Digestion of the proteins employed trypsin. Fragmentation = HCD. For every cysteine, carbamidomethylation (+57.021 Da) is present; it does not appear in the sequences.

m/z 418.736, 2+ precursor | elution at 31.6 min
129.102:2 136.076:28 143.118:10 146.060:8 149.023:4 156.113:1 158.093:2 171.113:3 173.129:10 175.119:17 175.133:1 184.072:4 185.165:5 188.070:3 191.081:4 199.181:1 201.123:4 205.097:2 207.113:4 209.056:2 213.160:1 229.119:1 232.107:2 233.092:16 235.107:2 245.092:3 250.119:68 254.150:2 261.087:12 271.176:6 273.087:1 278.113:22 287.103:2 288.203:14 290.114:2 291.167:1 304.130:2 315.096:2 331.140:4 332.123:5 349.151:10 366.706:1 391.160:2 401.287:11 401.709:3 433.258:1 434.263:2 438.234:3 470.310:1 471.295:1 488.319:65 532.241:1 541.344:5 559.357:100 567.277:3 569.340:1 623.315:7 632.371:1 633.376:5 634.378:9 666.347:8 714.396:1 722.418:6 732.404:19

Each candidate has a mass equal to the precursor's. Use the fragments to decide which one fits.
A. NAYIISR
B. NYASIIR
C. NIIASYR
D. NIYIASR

Which one? B, NYASIIR. The b and y ion matches total 4 for A, 8 for B, 2 for C and 2 for D.

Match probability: 0.95
Explained peaks:
- 175.119: y1 +R
- 288.203: y2 +I
- 401.287: y3 +I
- 488.319: y4 +S
- 559.357: y5 +A
- 722.418: y6 +Y
- 278.113: b2 +NY
- 349.151: b3 +A
- 158.093: y1-NH3
- 271.176: y2-NH3
- 470.310: y4-H2O
- 471.295: y4-NH3
- 541.344: y5-H2O
- 261.087: b2-NH3
- 331.140: b3-H2O
- 332.123: b3-NH3
- 532.241: b5-NH3
- 250.119: a2
- 173.129: int SI-CO
- 201.123: int SI
- 207.113: int YA-CO
- 235.107: int YA
- 136.076: imm. Y